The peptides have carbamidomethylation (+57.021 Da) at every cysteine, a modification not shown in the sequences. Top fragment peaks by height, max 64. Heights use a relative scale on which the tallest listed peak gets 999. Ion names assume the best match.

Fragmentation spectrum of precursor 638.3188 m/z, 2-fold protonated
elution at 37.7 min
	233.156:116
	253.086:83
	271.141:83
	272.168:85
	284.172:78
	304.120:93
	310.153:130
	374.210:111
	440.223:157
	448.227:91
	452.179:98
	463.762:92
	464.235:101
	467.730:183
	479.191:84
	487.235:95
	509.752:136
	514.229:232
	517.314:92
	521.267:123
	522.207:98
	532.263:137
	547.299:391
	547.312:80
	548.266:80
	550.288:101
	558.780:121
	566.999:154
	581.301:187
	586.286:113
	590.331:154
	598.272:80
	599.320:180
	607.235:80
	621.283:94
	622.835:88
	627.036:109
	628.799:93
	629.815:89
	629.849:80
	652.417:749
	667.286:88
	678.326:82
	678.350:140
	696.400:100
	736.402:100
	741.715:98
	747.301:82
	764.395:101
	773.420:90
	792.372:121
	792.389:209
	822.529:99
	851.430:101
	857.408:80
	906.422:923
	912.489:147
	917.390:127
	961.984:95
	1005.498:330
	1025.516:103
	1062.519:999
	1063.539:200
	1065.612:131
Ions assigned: 272.17 y2, 547.30 y4, 678.35 y5, 792.39 y6, 906.42 y7, 1005.50 y8, 1062.52 y9, 581.30 y10++, 271.14 b3, 629.82 precursor-NH3++
Peptide: NVGVNNMFQPR
P(correct): 0.99
Lower-ranked matches: none
Modifications: none
Elemental formula: C54H86N18O16S
Calculated monoisotopic mass: 1274.6190 Da
Mass error: +3.2 ppm
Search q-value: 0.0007
Observed mass: 1274.623 Da
Order not fixed by the main ion series: F8-Q9, P10-R11

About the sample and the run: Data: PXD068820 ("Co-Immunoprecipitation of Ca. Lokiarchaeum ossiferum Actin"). In terms of species, the sample is from Candidatus Lokiarchaeum ossiferum. Sample details: material: formaldehyde-crosslinked cell lysate; treatment: IgG beads (control); extract: immunoprecipitation, on-bead digest. Enzyme used for proteolysis: trypsin. Spectra were acquired on timsTOF HT.